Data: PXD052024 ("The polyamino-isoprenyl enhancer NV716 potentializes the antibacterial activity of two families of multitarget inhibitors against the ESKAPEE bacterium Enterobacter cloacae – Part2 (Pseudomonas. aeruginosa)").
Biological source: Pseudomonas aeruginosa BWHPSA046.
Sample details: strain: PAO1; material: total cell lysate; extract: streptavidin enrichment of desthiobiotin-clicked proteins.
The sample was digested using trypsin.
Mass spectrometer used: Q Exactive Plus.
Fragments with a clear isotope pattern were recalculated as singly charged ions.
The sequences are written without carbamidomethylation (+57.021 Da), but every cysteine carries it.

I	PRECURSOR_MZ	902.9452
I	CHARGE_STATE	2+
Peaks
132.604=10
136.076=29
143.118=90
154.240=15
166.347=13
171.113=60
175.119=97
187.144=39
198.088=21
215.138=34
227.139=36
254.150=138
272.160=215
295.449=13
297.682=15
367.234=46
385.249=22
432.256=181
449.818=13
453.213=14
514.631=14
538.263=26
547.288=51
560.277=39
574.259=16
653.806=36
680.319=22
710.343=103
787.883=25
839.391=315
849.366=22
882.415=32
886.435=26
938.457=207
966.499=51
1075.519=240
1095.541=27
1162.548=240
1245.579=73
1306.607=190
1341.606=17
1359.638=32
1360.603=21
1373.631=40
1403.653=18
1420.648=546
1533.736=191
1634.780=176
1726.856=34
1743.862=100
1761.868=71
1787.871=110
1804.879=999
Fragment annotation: no assignments
Assignment: unknown
Measured neutral mass: 1803.876 Da